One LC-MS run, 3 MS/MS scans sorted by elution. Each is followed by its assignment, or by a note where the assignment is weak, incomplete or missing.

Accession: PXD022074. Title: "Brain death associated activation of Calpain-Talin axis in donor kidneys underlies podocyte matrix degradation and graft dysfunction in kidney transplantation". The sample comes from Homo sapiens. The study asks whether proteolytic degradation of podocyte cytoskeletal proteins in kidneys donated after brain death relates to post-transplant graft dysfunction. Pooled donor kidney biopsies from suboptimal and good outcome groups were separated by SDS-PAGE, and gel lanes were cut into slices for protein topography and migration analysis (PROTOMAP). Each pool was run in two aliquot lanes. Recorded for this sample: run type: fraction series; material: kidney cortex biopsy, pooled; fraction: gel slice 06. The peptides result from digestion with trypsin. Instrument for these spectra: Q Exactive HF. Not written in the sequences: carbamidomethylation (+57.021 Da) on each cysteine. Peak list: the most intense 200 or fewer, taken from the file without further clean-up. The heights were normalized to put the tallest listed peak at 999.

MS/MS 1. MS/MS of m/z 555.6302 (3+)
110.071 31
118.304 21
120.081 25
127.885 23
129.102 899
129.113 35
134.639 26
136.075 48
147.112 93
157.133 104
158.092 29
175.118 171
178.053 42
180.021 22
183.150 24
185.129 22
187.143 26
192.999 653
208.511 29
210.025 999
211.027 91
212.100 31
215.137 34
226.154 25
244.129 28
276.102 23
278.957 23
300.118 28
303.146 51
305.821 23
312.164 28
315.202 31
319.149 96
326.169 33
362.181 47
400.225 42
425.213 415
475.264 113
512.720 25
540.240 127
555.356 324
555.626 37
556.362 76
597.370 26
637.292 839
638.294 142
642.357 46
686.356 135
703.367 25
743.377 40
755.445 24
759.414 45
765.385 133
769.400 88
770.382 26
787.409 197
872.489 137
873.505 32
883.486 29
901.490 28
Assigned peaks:
- 129.113: R immonium
- 136.075: Y immonium
- 158.092: y1-NH3+
- 175.118: y1+
- 300.118: PDS internal
- 319.149: y5++
- 362.181: b2+
- 425.213: y3+
- 475.264: b3+
- 540.240: y4+
- 555.626: parent+++
- 637.292: y5+
- 638.294: y5+ isotope
- 686.356: b5+
- 759.414: a6+
- 765.385: y6+
- 769.400: b6-H2O+
- 770.382: b6-NH3+
- 787.409: b6+
Likeliest peptide: (+42.01)-YRLPNTLKPDSYR, probability 0.85
Precursor mass error: +0.3 ppm; Order not shown by the fragments: Y1-R2, P4-N5, S11-Y12

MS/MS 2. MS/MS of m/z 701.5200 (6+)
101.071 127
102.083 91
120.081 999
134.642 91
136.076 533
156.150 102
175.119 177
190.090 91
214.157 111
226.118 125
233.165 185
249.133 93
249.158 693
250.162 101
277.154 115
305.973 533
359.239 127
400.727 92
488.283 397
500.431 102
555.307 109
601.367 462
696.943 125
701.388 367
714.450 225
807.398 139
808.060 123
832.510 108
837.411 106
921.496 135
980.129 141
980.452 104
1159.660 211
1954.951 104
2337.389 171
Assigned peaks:
- 101.071: Q immonium
- 120.081: F immonium
- 136.076: Y immonium
- 175.119: y1+
- 226.118: PQ internal
- 249.158: a2+
- 250.162: a2+ isotope
- 277.154: b2+
- 359.239: y3+
- 488.283: y4+
- 601.367: y5+
- 714.450: y6+
- 1954.951: y34-NH3++
Likeliest peptide: YIPQQDALEDKIVEFHHNHIGQTPAESDFQLLEIAR with an M+2 precursor, probability 0.25; alternatively YIPQQDALEDKIVEFHHN(+0.98)HIGQTPAESDFQLLEIAR with an M+1 precursor, probability 0.20; alternatively YIPQQDALEDKIVEFHHNHIGQ(+0.98)TPAESDFQLLEIAR with an M+1 precursor, probability 0.05
Either deamidation, or the instrument picked a heavier isotope.

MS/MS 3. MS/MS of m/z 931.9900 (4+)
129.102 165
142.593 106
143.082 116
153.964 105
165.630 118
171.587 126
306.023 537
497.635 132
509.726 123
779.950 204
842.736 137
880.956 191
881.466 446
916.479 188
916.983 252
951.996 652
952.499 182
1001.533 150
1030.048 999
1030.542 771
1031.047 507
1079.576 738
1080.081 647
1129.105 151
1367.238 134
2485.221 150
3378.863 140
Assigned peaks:
- 143.082: b2+
- 880.956: y16++
- 916.479: y17++
- 916.983: y17++ isotope
- 951.996: y18++
- 952.499: y18++ isotope
- 1001.533: y19++
- 1030.048: y20++
- 1030.542: y20++ isotope
- 1031.047: y20++ 2nd isotope
- 1079.576: y21++
- 1080.081: y21++ isotope
- 1129.105: y22++
Likeliest peptide: AALEACHKGWGVSVVVGVAASGEEIATRPFQLVTGR with an M+2 precursor, probability 0.60